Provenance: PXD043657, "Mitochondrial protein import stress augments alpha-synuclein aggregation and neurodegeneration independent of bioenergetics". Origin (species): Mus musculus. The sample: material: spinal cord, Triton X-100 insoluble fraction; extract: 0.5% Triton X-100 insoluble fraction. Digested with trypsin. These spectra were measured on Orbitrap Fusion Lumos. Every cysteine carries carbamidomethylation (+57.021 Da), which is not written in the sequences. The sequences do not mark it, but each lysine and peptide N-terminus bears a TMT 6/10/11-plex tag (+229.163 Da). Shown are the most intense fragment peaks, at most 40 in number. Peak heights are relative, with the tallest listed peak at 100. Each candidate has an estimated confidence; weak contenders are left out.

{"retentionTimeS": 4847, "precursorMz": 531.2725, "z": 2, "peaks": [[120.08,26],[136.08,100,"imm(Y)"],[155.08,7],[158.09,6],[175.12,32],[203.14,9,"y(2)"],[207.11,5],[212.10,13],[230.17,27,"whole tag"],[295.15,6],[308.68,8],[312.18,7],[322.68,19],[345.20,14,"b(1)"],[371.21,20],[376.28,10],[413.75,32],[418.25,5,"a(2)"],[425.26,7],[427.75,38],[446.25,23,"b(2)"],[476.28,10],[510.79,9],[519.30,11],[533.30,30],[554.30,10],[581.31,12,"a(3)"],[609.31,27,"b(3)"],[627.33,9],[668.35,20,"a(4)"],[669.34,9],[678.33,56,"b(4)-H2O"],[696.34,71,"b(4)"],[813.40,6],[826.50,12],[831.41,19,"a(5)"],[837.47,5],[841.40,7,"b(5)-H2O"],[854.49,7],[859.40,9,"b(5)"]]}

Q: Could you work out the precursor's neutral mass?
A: That works out to 1060.530 Da: (m/z − 1.00728) × 2.

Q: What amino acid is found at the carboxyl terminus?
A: That is alanine (A).

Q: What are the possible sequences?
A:
#1 DTYSYLA (highly likely)